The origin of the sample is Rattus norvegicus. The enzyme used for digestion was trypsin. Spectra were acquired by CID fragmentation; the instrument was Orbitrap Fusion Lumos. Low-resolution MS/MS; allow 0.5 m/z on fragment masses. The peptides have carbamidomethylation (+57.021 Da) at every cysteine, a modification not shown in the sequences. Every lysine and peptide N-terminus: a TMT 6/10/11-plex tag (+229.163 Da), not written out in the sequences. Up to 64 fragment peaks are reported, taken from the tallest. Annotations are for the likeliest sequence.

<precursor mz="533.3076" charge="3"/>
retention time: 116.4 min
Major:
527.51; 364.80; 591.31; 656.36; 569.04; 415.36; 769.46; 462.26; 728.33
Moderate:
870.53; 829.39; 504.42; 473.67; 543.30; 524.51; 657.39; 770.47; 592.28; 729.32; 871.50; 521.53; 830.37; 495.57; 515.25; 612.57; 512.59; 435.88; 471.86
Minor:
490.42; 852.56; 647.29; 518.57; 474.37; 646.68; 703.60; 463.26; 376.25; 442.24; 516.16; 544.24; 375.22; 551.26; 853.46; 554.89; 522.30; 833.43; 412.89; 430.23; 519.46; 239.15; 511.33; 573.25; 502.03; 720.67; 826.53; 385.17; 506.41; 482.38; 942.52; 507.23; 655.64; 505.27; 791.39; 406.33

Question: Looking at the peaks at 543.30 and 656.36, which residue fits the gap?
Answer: The gap comes to 113.06. The residue that fits is leucine or isoleucine (L/I), residue mass 113.08.

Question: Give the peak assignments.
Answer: {"375.22": "y3+", "462.26": "y4+", "591.31": "y5+", "728.33": "y6+", "364.80": "y6++", "829.39": "y7+", "415.36": "y7++", "942.52": "y8+", "471.86": "y8++", "430.23": "b2+", "543.30": "b3+", "656.36": "b4+", "769.46": "b5+", "870.53": "b6+", "435.88": "b6++", "504.42": "b7++", "569.04": "b8++", "612.57": "b9++", "573.25": "y5-H2O+", "852.56": "b6-H2O+", "703.60": "b11-H2O++", "515.25": "a3+", "527.51": "p-H2O+++", "463.26": "y4+ 13C", "544.24": "b3+ 13C", "592.28": "y5+ 13C", "657.39": "b4+ 13C", "729.32": "y6+ 13C", "770.47": "b5+ 13C", "830.37": "y7+ 13C", "853.46": "b6-H2O+ 13C", "871.50": "b6+ 13C"}

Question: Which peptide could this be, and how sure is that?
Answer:
1) EALLLTHESSIR, 99%